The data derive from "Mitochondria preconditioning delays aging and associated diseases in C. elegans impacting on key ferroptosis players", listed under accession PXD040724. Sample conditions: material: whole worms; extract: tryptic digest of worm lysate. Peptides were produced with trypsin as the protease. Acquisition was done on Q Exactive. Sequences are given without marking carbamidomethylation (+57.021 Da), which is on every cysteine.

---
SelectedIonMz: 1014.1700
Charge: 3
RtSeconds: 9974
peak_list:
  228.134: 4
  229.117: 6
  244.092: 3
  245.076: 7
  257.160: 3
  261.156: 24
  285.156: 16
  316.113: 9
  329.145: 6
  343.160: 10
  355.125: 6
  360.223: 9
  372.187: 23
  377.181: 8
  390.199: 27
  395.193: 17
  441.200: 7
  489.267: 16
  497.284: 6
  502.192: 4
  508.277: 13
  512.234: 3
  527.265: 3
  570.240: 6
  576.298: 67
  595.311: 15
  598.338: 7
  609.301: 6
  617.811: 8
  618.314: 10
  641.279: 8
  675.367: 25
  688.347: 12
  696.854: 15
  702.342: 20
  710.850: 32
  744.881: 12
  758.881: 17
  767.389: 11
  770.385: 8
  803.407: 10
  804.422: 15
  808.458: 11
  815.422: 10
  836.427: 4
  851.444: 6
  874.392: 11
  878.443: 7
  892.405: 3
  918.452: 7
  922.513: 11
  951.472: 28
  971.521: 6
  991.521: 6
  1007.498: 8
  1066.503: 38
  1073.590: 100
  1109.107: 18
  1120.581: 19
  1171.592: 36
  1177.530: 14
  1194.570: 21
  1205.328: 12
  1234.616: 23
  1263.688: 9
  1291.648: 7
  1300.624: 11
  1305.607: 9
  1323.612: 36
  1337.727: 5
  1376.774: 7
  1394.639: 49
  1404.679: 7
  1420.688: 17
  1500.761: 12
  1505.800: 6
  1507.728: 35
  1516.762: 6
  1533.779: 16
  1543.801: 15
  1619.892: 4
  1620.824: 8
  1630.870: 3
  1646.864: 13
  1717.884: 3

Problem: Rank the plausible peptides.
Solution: GNILNQHTLENWLLAEQDFEVSVENK
Match confidence: 0.99
Alternatives: none

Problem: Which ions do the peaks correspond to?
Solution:
mz,ion
576.298,y5
1394.639,y12
1066.503,y9
1323.612,y11
1507.728,y13
710.850,b12^2
951.472,y8
390.199,y3
675.367,y6
261.156,y2
1234.616,b11
372.187,y3-18
1194.570,y10
702.342,b12-17^2
1120.581,b10
1420.688,b12
758.881,b13-17^2
489.267,y4
1533.779,b13
285.156,b3
1177.530,y10-17
1646.864,b14
767.389,b13^2
343.160,internal VEN
618.314,b11^2 isotope
815.422,b14-17^2
1305.607,y11-18
617.811,b11^2
1620.824,y14
878.443,b8
609.301,b11-17^2
329.145,internal AEQ
991.521,b9
229.117,internal EV
1516.762,b13-17
228.134,internal NI
244.092,internal EN
1717.884,b15
257.160,a3

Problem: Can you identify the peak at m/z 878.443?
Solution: Peak m/z 878.443 -> b8: the first 8 residues (GNILNQHT), charge 1+.

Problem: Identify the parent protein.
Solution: Vitellogenin-1 (vit-1, P55155), residues 993 to 1018 (not unique: other genes encoding it, 1).

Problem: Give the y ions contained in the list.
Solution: y2, y3, y4, y5, y6, y8, y9, y10, y11, y12, y13 and y14.